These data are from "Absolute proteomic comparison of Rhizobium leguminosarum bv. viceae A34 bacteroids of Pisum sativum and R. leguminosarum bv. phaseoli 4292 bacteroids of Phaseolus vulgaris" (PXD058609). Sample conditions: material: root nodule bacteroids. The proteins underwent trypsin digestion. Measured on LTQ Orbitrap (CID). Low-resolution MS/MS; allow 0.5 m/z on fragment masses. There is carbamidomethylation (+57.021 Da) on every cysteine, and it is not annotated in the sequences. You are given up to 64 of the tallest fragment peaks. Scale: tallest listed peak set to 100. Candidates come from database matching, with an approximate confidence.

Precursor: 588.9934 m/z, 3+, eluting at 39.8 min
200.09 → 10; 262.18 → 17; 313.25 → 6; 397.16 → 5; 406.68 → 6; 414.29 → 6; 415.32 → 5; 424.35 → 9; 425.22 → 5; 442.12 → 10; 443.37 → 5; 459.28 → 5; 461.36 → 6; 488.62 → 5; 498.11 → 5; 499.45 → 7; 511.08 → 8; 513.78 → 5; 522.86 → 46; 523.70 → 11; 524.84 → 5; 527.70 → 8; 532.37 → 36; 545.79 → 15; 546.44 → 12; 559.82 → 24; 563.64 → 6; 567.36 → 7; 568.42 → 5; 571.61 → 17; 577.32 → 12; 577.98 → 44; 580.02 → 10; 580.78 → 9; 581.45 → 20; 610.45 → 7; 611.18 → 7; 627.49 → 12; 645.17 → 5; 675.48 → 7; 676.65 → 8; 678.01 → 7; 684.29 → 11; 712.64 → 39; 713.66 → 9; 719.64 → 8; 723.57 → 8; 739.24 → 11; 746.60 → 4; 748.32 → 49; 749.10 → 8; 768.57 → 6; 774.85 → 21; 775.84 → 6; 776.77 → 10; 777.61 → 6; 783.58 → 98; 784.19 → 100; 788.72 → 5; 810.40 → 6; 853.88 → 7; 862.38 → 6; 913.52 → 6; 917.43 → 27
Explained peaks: b(2) at 200.09, y(4)-NH3 at 442.12, y(4) at 459.28, y(9)++ at 513.78, y(15)+++ at 522.86, b(11)++ at 545.79, b(12)++ at 610.45, y(11)++ at 627.49, y(12)++ at 684.29, y(13)++ at 712.64, y(14)++ at 748.32, y(15)++ at 783.58, y(8) at 913.52
Rank 1: AQAAGIKVITHESPSQK
How sure: very strong, 99%
Calculated monoisotopic mass: 1763.9530 Da